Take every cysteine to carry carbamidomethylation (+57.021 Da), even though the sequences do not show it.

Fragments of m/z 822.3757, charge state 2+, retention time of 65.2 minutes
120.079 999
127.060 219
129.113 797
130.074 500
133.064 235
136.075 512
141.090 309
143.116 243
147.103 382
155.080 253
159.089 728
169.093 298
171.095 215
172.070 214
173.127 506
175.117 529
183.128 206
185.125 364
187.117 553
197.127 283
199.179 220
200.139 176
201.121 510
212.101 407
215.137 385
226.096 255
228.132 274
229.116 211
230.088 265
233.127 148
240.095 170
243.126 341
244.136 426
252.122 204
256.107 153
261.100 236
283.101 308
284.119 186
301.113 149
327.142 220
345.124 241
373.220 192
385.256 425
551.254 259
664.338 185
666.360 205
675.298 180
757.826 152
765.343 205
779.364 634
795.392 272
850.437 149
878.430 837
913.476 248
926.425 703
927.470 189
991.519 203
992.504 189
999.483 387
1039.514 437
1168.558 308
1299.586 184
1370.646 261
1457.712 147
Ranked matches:
* WSAMEIMEAYSVAR (99%)
Calculated monoisotopic mass: 1642.7483 Da
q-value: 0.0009
Protein: Voltage-gated potassium channel subunit beta-1 (Kcnab1, P63143)
Residues: 224-237
Order not shown by the fragments: W1-S2, A9-A13
What each peak is:
m/z 129.113: imm(R)
m/z 136.075: imm(Y)
m/z 159.089: imm(W)
m/z 175.117: y1
m/z 256.107: b2-H2O
m/z 327.142: b3-H2O
m/z 666.360: y6
m/z 795.392: y7
m/z 926.425: y8
m/z 1039.514: y9
m/z 1168.558: y10
m/z 1299.586: y11
m/z 1370.646: y12

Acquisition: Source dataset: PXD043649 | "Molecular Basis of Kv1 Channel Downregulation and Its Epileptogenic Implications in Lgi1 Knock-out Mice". The sample was obtained from Mus musculus. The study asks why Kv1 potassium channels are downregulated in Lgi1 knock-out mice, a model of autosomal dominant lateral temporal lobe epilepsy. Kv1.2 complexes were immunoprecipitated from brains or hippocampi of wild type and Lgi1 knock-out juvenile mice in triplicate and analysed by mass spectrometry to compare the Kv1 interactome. The digesting enzyme was trypsin. Data acquired on Q Exactive.